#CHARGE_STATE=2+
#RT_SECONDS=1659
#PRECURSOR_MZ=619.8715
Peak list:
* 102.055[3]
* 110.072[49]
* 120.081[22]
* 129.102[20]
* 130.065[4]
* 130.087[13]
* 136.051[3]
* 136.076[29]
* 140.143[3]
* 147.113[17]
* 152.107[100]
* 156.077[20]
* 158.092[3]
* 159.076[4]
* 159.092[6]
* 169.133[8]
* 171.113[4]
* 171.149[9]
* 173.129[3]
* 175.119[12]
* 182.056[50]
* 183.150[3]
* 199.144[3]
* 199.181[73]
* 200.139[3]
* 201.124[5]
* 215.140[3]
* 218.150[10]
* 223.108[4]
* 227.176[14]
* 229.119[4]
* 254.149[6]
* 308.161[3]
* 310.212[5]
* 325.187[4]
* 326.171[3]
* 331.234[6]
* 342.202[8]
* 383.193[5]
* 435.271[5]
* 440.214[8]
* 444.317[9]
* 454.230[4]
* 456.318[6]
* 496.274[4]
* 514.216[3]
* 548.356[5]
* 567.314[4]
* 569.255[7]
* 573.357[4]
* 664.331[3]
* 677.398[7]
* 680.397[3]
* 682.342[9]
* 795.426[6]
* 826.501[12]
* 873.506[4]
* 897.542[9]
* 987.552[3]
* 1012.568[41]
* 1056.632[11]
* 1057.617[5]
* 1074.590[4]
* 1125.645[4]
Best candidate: IIDAGK[+68.0262]ELLAK
Confidence in the match: 99%
PTMs: crotonylation on K6
Chemical formula: C57H99N13O17
Monoisotopic mass: 1237.7282 Da
Mass error: +0.2 ppm
Matched intensity: 39%
Cleavages seen: 9 of 10
Source protein: Protein AroM (aroM, P0AE28)
Protein positions: 171-181
Protein's organism: Escherichia coli
Residues whose order the peaks leave open: G5-K6
Ions assigned:
Imm-E: 102.06
y1-H2O: 129.10
y1-NH3: 130.09
y1: 147.11
a2: 199.18
y2-H2O: 200.14
y2-NH3: 201.12
y2: 218.15
b2: 227.18
internal AGK[+68.0262]: 325.19
y3: 331.23
b3: 342.20
internal GK[+68.0262]E: 383.19
internal DAGK[+68.0262]: 440.21
y4: 444.32
internal AGK[+68.0262]E: 454.23
internal GK[+68.0262]EL: 496.27
y5: 573.36
b7: 795.43
y7: 826.50
y8: 897.54
y9: 1012.57
y10: 1125.65

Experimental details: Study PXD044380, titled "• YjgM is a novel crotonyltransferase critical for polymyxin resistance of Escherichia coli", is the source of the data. In terms of species, the sample is from Escherichia coli. Sample details: material: whole-cell protein; genotype: wild type; extract: crotonyl-lysine peptide enrichment. Proteins were subjected to digestion with trypsin. Instrument: Q Exactive; fragmentation: HCD.